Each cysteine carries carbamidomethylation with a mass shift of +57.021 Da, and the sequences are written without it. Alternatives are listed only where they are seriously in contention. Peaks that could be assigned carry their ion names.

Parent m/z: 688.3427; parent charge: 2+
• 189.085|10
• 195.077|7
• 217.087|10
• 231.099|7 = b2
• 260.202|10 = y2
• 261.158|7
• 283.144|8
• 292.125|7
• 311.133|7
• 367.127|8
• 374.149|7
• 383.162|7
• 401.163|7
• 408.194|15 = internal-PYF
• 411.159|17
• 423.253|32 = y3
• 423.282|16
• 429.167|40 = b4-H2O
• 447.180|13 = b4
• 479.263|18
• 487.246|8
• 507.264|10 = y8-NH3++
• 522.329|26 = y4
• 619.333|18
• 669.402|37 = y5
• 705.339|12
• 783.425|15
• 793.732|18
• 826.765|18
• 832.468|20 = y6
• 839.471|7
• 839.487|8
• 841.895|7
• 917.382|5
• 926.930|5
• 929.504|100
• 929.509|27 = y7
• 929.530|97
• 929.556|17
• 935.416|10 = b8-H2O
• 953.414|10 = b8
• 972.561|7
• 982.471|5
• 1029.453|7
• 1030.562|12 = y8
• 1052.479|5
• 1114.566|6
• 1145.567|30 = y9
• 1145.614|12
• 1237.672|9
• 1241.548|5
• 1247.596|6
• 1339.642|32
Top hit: ETDTPYFVYLK, probability 0.99
Chemical formula: C66H94N12O20
Monoisotopic mass: 1374.6707 Da
Precursor mass error: +0.1 ppm
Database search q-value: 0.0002
From protein: Translationally controlled tumor-associated (D915_011226, A0A2H1BU68)
Observed mass: 1374.671 Da

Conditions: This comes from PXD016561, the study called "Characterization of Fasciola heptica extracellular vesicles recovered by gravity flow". Sample species: Fasciola hepatica. The study characterises the protein cargo of extracellular vesicles released in vitro by adult Fasciola hepatica and isolated by a gravity flow dialysis method, comparing it with vesicles from differential centrifugation, and tests their immunomodulatory effects on murine dendritic cells. The deposited data are a shotgun proteomics identification of the gravity-flow vesicles. Extracellular vesicles from 5 h adult worm excretory-secretory culture, concentrated by gravity flow dialysis (1000 kDa) and 0.2 µm filtered; in-solution trypsin digestion, C18 stage tip, nanoLC-ESI-MS/MS on Orbitrap Fusion, Mascot/Scaffold search. Digestion of the proteins employed trypsin.